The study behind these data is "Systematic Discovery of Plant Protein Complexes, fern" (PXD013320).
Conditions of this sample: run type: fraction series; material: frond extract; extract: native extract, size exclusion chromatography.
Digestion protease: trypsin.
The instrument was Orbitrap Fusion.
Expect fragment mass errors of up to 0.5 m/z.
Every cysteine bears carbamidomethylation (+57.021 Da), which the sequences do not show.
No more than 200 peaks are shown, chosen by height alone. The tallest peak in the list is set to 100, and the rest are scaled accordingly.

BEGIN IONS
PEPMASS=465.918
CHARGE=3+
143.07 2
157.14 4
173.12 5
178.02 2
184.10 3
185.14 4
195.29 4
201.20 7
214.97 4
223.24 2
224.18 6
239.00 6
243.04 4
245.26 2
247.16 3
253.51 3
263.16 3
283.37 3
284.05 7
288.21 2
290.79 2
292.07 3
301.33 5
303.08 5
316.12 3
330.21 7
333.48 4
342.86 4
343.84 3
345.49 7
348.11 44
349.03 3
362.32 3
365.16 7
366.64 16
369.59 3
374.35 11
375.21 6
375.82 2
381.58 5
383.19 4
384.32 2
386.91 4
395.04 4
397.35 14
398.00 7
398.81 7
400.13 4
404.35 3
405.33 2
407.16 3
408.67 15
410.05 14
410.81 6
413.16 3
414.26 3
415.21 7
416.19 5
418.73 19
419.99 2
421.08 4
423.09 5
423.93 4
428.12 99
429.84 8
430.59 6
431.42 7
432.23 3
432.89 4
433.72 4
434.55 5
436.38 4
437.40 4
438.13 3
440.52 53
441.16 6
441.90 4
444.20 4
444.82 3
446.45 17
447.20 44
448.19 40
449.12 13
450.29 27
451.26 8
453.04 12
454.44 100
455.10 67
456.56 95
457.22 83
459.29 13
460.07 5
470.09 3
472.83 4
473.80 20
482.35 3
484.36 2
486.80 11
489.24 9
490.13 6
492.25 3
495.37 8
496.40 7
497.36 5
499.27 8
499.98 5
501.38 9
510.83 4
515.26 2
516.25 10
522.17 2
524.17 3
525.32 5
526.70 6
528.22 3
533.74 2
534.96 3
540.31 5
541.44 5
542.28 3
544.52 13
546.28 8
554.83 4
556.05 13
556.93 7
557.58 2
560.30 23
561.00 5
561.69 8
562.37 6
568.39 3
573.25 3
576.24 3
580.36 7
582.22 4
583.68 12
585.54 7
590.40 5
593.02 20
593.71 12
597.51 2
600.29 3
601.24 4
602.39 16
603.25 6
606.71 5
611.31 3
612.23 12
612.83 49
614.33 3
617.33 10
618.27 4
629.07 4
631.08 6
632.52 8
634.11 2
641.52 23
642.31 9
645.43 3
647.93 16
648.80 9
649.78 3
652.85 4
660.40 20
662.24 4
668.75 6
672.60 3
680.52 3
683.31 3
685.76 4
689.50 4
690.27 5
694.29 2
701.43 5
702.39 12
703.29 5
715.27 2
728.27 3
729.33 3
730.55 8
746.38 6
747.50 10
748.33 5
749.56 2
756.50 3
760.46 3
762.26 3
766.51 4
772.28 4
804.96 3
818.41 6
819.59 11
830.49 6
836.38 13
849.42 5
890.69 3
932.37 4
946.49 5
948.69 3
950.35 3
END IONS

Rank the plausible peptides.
{"NPTHPFAAIVGGSK": "99%"}

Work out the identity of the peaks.
348.11: y4
447.20: y5
560.30: y6
702.39: y8
849.42: y9
946.49: y10
473.80: y10 2+
593.02: y12 2+
641.52: y13 2+
428.12: y13 3+
450.29: b4
694.29: b6
836.38: b8
418.73: b8 2+
374.35: b7-H2O 2+
451.26: b4 13C
703.29: y8 13C

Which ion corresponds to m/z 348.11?
Identity of m/z 348.11: y4 - the last 4 residues (GGSK), charge 1+.

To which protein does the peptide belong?
Phosphoglycerate kinase (KP509_10G038000, A0A8T2U0V9), residues 285 to 298.